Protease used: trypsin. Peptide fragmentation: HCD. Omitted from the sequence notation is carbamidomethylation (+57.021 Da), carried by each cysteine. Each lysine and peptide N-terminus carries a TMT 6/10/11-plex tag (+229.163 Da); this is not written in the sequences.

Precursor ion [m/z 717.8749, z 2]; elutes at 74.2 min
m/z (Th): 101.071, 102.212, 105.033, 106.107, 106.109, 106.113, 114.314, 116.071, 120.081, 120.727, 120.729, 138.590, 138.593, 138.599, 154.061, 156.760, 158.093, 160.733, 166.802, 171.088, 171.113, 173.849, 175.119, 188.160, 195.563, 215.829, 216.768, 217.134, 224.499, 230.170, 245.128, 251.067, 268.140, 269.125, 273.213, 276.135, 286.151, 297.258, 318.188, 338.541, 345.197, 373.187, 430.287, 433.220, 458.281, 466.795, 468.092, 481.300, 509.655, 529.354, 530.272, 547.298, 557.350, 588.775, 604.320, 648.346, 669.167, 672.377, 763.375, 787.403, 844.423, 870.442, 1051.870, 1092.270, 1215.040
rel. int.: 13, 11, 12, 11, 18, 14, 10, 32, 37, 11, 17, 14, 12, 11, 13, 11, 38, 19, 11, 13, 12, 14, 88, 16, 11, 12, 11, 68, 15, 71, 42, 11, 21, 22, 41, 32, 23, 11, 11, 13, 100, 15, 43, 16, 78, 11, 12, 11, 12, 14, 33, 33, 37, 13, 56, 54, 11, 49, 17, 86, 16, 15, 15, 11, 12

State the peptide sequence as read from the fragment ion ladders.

The neutral mass calculated from the precursor m/z 717.8749 and charge 2+ is 1433.735 Da.

y-ion series, C-terminus onward, starting at 19.018 (water plus a proton):
y1 175.119: +156.101 = R
y? 547.298: +372.179 = unidentified residues
y? 648.346: +101.048 = T
y? 763.375: +115.029 = D
What is left from the last y ion to MH+: 671.37 = unidentified residues

The b ions, taken from the N-terminus, build up from a proton (1.007):
b1 345.197: +344.190 = D with the terminal +229.16
b2 458.281: +113.084 = L/I
b3 557.350: +99.069 = V
b4 672.377: +115.027 = D
b5 787.403: +115.026 = D

These steps get as far as DLVDDT[372.179 Da]R, leaving the gaps open. L stands for leucine or isoleucine, which have the same mass.

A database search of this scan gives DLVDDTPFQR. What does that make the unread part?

Gap 372.179 -> PFQ (372.180)
Total: 1433.735 Da calculated, 1433.735 Da from the precursor.

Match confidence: 99%
Peak annotations:
175.119,y1
547.298,y4
648.346,y5
763.375,y6
345.197,b1
458.281,b2
557.350,b3
672.377,b4
787.403,b5
158.093,y1-NH3
286.151,y2-NH3
433.220,y3-NH3
530.272,y4-NH3
373.187,y6-H2O++
870.442,b6-H2O
430.287,a2
529.354,a3
217.134,int PF-CO
245.128,int PF
276.135,int FQ
101.071,Q immonium
120.081,F immonium
230.170,tag ion